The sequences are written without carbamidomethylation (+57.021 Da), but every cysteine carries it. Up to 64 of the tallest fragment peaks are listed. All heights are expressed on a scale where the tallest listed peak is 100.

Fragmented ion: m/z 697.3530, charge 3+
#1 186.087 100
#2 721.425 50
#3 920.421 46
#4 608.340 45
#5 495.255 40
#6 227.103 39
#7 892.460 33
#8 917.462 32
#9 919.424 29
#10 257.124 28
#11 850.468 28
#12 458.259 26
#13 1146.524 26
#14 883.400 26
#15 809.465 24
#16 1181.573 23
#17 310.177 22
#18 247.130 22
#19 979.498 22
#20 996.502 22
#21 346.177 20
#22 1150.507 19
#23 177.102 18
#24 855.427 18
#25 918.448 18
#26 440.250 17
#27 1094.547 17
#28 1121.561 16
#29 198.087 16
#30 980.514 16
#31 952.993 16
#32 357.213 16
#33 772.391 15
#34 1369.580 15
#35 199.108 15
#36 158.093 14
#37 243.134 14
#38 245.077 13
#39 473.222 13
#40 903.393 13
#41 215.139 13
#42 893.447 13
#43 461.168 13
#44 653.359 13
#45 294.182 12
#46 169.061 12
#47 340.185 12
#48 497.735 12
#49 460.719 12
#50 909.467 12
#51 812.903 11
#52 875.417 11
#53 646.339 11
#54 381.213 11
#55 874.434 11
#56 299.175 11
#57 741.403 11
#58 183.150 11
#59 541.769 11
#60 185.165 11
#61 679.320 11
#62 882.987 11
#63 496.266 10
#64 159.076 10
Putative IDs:
* ANAPLKENASDEEIINAYK (very strong, 99%)
Modified residues: none | Chemical formula: C90H144N24O33 | Error: +2.1 ppm | Share of listed intensity explained: 48% | Bond coverage: 11 of 18 | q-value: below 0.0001 | From protein: Acireductone dioxygenase (mtnD, O67785) | Order taken from the database: A1-N2, P4-A9, Y18-K19
Labelled peaks: {"310.18": "y2", "381.21": "y3", "495.26": "y4", "608.34": "y5", "721.43": "y6", "850.47": "y7", "979.50": "y8", "1094.55": "y9", "1181.57": "y10", "917.46": "y16^2", "952.99": "y17^2", "186.09": "b2", "257.12": "b3", "909.47": "b9", "996.50": "b10", "855.43": "b16^2", "169.06": "b2-NH3", "892.46": "b9-NH3", "158.09": "a2", "159.08": "internal-AS", "215.14": "internal-EI-CO", "243.13": "internal-EI", "245.08": "internal-DE", "653.36": "internal-PLKENA"}

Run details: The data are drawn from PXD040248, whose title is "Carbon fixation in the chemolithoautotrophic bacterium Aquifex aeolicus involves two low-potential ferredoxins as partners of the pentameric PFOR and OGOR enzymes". Organism: Aquifex aeolicus. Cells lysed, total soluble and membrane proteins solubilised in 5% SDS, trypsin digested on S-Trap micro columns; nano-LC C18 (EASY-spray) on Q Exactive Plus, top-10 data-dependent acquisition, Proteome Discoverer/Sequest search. Sample details: strain: VF5; material: cells; medium: SME mineral medium with H2/CO2 and thiosulfate; time: late exponential phase; extract: soluble fraction. Digestion was done with trypsin. For these spectra the fragmentation method was HCD.